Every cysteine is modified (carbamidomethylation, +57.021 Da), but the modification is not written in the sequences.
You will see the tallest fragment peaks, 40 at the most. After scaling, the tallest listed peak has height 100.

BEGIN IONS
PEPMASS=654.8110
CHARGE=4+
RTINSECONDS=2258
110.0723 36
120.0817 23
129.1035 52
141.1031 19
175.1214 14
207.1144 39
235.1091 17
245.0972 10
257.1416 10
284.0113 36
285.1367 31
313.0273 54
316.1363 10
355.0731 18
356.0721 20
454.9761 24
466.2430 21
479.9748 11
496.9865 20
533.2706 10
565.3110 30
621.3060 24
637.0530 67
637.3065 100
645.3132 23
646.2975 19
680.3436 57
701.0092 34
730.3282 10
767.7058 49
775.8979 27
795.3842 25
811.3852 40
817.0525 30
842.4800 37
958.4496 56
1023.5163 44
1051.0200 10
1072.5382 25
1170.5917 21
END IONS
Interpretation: APM(+15.99)AEGGGQNHHEVVKFMDVYQR
Confidence: very likely
Modified residues: oxidation on M3
Precursor error: +5.3 ppm
Bonds covered: 10 of 22
From protein: Vascular endothelial growth factor A, long form (VEGFA, P15692)
Location: 207-229
Order taken from the database: P2-M3, A4-E5, G6-H11, H12-K16, Y21-Q22
Fragment ions: H immonium 110.0723, F immonium 120.0817, a2 141.1031, y1 175.1214, b3 316.1363, y3 466.2430, y4 565.3110, y22^4 637.0530, y22^4 M+1 637.3065, b18^3 646.2975, y5 680.3436, y18^3 701.0092, y20^3 767.7058, y12^2 775.8979, y6 811.3852, y7 958.4496, y18^2 1051.0200

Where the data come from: Biological source: Homo sapiens. Fragmented by HCD.